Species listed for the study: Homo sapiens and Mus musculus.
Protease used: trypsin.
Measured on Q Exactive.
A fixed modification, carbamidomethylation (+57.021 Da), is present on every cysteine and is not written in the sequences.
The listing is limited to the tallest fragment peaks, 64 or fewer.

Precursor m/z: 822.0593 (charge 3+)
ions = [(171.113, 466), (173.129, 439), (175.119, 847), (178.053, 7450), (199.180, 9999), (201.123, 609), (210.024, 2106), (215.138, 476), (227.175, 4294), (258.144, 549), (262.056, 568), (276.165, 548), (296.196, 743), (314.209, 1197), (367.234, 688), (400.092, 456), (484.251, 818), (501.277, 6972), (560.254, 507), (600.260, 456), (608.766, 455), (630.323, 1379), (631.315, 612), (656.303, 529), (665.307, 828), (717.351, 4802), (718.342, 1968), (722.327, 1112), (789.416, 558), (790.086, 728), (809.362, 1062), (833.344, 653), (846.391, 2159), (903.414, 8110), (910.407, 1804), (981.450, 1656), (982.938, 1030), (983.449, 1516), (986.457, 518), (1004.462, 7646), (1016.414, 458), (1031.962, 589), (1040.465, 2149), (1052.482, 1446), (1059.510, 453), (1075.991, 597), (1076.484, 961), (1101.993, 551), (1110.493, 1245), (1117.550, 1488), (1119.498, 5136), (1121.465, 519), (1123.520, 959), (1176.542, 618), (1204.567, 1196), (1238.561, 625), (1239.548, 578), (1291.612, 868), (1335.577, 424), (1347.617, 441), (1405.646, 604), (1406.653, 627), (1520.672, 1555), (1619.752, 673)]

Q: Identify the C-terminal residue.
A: Arginine [R].

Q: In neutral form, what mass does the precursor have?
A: 2463.156 Da, obtained as 3 × (m/z − 1.00728).

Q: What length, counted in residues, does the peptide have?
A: The peptide has 23 residues.

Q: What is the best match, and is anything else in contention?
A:
1. IISAN(+0.98)GCKVDNSSLTGESEPQTR [highly likely]

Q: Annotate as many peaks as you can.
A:
- a2, 199.18
- y8, 903.41
- y9, 1004.46
- y4, 501.28
- y21^2+, 1119.50
- y6, 717.35
- b2, 227.18
- y7, 846.39
- y19^2+, 1040.47
- y14, 1520.67
- y10, 1117.55
- y5, 630.32
- y21-18^2+, 1110.49
- b3, 314.21
- y11, 1204.57
- y18^2+, 982.94
- y20^2+ isotope, 1076.48
- y12, 1291.61
- y1, 175.12
- b13-18^2+, 665.31
- y4-17, 484.25
- b3-18, 296.20
- b4-18, 367.23
- y15, 1619.75
- y13 isotope, 1406.65
- internal IS, 201.12
- y13, 1405.65
- y20^2+, 1075.99
- y19-17^2+, 1031.96
- y2, 276.17
- y9-18, 986.46
- internal LT, 215.14
- b10, 1059.51
- b13, 1347.62
- internal IS-28, 173.13

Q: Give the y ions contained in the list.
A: y1, y2, y4, y5, y6, y7, y8, y9, y10, y11, y12, y13, y14, y15, y18, y19, y20 and y21.